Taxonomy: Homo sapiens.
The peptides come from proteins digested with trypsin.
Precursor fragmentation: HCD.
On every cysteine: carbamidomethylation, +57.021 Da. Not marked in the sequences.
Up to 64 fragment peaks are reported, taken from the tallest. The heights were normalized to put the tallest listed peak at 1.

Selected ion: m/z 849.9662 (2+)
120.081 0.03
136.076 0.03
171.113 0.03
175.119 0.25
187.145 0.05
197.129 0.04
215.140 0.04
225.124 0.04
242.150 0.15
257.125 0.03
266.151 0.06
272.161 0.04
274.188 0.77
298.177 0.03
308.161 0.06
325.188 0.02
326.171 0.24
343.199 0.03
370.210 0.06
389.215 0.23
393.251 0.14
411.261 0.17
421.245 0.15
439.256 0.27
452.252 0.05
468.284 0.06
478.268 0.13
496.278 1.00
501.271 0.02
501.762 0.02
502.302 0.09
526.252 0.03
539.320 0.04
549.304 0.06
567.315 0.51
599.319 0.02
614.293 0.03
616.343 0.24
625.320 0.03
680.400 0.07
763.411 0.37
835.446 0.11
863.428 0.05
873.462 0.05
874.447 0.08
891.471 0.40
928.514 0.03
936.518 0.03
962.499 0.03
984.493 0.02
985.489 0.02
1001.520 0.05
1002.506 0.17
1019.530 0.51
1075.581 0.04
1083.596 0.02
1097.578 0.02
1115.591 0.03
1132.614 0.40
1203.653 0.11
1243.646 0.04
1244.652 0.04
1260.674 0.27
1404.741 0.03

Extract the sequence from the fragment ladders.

Since the precursor at m/z 849.9662 has charge 2+, its neutral mass is 1697.918 Da.

y ladder (C-terminus first), start = water + proton (19.018):
y1 175.119: +156.101 = R
y2 274.188: +99.069 = V
y3 389.215: +115.027 = D
y4 502.302: +113.087 = L/I
y5 616.343: +114.041 = N
y6 763.411: +147.068 = F
y7 891.471: +128.060 = Q
y8 1019.530: +128.059 = Q
y9 1132.614: +113.084 = L/I
y10 1203.653: +71.039 = A
y11 1260.674: +57.021 = G
Last y -> MH+ (whole peptide): 438.25 = an unassigned stretch

Reading the b ions from the N-terminus, with a proton (1.007) as the start:
b ion 225.124: +224.117 = an unassigned stretch
b ion 326.171: +101.047 = T
b ion 439.256: +113.085 = L/I
b ion 496.278: +57.022 = G
b ion 567.315: +71.037 = A
b ion 680.400: +113.085 = L/I
b ion 936.518: +256.118 = tentatively Q + Q
b ion 1083.596: +147.078 = F

These steps get as far as <gap 224.117>TLGALQQFNLDVR, leaving the gaps open. Any L could be I.

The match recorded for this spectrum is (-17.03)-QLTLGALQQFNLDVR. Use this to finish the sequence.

224.117 Da is (-17.03)-QL, whose residues add up to 224.116.
Calculated mass 1697.910 Da; observed 1697.918 Da.

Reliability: very high, 99%
Explained peaks: 120.081 immonium F | 171.113 int(LG) | 175.119 y1 | 187.145 int(LT-CO) | 197.129 a2 | 215.140 int(LT) | 225.124 b2 | 242.150 int(LQ) | 257.125 int(QQ) | 272.161 int(TLG) | 274.188 y2 | 298.177 a3 | 308.161 b3-H2O | 326.171 b3 | 343.199 int(TLGA) | 370.210 int(LQQ) | 389.215 y3 | 411.261 a4 | 421.245 b4-H2O | 439.256 b4 | 468.284 a5 | 478.268 b5-H2O | 496.278 b5 | 502.302 y4 | 539.320 a6 | 549.304 b6-H2O | 567.315 b6 | 599.319 y5-NH3 | 616.343 y5 | 680.400 b7 | 763.411 y6 | 873.462 y7-H2O | 874.447 y7-NH3 | 891.471 y7 | 936.518 b9 | 1001.520 y8-H2O | 1002.506 y8-NH3 | 1019.530 y8 | 1083.596 b10 | 1115.591 y9-NH3 | 1132.614 y9 | 1203.653 y10 | 1243.646 y11-NH3 | 1244.652 y11-NH3 13C | 1260.674 y11